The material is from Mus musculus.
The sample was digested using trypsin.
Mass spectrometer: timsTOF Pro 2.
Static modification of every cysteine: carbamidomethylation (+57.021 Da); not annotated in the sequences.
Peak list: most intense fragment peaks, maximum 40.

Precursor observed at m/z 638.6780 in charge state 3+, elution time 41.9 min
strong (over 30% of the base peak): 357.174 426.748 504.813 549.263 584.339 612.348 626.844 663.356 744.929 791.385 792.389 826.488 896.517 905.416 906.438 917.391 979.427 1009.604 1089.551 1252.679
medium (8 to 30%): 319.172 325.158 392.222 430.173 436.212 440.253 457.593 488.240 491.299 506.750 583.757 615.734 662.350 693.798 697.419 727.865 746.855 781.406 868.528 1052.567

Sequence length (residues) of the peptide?
It has 18 residues.

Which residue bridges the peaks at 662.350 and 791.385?
With a residue mass of 129.043, glutamate (E) matches the gap of 129.035.

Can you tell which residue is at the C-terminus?
R, arginine.

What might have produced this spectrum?
#1 KLGGDLLQALNEITESGR: confident, 99%

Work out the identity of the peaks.
y3 319.172
y5 549.263
y6 662.350
y7 791.385
y8 905.416
y10 1089.551
b6 584.339
b7 697.419
b9 896.517
b10 1009.604
b12 1252.679
b12(2+) 626.844
b9-NH3(2+) 440.253
a9 868.528
internal LNE 357.174

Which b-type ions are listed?
b6, b7, b9, b10 and b12.

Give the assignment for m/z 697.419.
Peak at m/z 697.419, assigned b7: the first 7 residues (KLGGDLL), charge 1+.